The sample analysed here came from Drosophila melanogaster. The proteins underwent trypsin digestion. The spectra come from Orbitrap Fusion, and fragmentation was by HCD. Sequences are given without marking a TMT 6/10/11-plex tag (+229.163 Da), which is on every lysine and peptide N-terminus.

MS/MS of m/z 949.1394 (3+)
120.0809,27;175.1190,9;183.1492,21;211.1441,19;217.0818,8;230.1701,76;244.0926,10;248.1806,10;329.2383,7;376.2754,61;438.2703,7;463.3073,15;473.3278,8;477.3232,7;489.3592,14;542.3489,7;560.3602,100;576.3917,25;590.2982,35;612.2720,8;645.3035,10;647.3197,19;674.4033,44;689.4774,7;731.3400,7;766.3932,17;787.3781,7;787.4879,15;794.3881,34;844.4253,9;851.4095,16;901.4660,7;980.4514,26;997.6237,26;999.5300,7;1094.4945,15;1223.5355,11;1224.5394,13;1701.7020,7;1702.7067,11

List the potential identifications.
GSTDGFGENESEFDFPLLNPSK 99%

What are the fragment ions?
y3 = 560.3602 | cleaved tag = 230.1701 | y1 = 376.2754 | y4 = 674.4033 | b4 = 590.2982 | b6 = 794.3881 | imm. F = 120.0809 | b8 = 980.4514 | y7 = 997.6237 | int(PL-CO) = 183.1492 | b5 = 647.3197 | int(PL) = 211.1441 | a6 = 766.3932 | b7 = 851.4095 | y2 = 463.3073 | b9 = 1094.4945 | y5 = 787.4879 | b10 13C = 1224.5394 | b10 = 1223.5355 | b14 13C = 1702.7067 | int(EN) = 244.0926 | int(TD) = 217.0818 | int(PLLN) = 438.2703 | y3-H2O = 542.3489 | b14 = 1701.7020

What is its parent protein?
Tau-tubulin kinase homolog Asator (Asator, Q8IMC6), residues 1148 to 1169 (other genes whose proteins hold it: 1).

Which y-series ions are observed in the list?
y1, y2, y3, y4, y5 and y7.